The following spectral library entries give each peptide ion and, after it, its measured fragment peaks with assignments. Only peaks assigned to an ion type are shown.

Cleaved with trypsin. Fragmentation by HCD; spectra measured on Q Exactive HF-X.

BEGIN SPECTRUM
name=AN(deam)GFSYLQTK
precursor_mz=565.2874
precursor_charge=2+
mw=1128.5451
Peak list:
101.073;7 "Imm-Q"
120.083;84 "Imm-F"
129.104;23 "y1-H2O"
130.088;14 "y1-NH3"
136.078;35 "Imm-Y"
147.115;28 "y1"
187.074;27 "b2"
216.100;6 "a3"
244.096;14 "b3"
248.164;30 "y2"
274.121;12 "internal GFS-H2O"
292.134;13 "internal GFS"
320.129;12 "internal N(deam)GF"
358.214;14 "y3-H2O"
359.197;18 "y3-NH3"
364.188;6 "internal SYL"
376.225;22 "y3"
405.220;7 "internal YLQ"
443.742;7 "y7(2+)"
489.310;30 "y4"
652.375;39 "y5"
721.394;8 "y6-H2O"
722.384;6 "y6-NH3"
739.407;100 "y6"
886.478;27 "y7"
943.499;24 "y8"
1058.529;14 "y9"
END SPECTRUM
P(correct): 99%

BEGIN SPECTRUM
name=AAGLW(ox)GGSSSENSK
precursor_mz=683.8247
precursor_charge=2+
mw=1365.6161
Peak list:
115.088;11 "a2"
129.104;16 "y1-H2O"
130.088;7 "y1-NH3"
143.084;24 "b2"
143.119;30 "internal GL-CO"
147.115;12 "y1"
171.115;10 "internal GL"
200.106;92 "b3"
234.148;9 "y2"
242.153;8 "internal AGL"
285.196;67 "a4"
313.191;23 "b4"
316.169;5 "internal LW(ox)"
348.191;13 "y3"
373.192;8 "internal GLW(ox)"
518.728;93 "y10-H2O(2+)"
564.274;4 "y5"
575.270;7 "y11-H2O(2+)"
648.301;4 "y13(2+)"
651.305;11 "y6"
674.825;5 "p-H2O(2+)"
675.321;7 "p-H2O(2+)+i"
738.331;8 "y7"
795.353;21 "y8"
834.364;5 "y9-H2O"
852.382;82 "y9"
1036.448;100 "y10-H2O"
1054.459;31 "y10"
END SPECTRUM
P(correct): 90%

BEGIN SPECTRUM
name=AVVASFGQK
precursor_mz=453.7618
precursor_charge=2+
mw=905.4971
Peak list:
101.073;2 "Imm-Q"
120.083;16 "Imm-F"
129.104;8 "y1-H2O"
130.088;3 "y1-NH3"
143.120;100 "a2"
147.115;6 "y1"
171.115;58 "b2"
171.150;4 "internal VV-CO"
186.090;2 "internal GQ"
199.148;2 "internal VV"
207.116;1 "internal SF-CO"
235.111;2 "internal SF"
240.138;2 "y4(2+)"
257.163;2 "y2-H2O"
258.148;5 "y2-NH3"
270.185;9 "b3"
275.175;4 "y2"
315.171;2 "y3-NH3"
332.197;12 "y3"
333.157;2 "internal FGQ"
341.223;1 "b4"
359.701;2 "y7-H2O(2+)"
363.172;1 "internal ASFG"
368.708;2 "y7(2+)"
420.196;1 "internal SFGQ"
462.239;3 "y4-NH3"
479.268;11 "y4"
549.275;1 "y5-NH3"
566.301;31 "y5"
619.329;3 "y6-H2O"
637.339;45 "y6"
718.395;3 "y7-H2O"
719.380;3 "y7-NH3"
736.408;66 "y7"
835.475;1 "y8"
END SPECTRUM
P(correct): 99%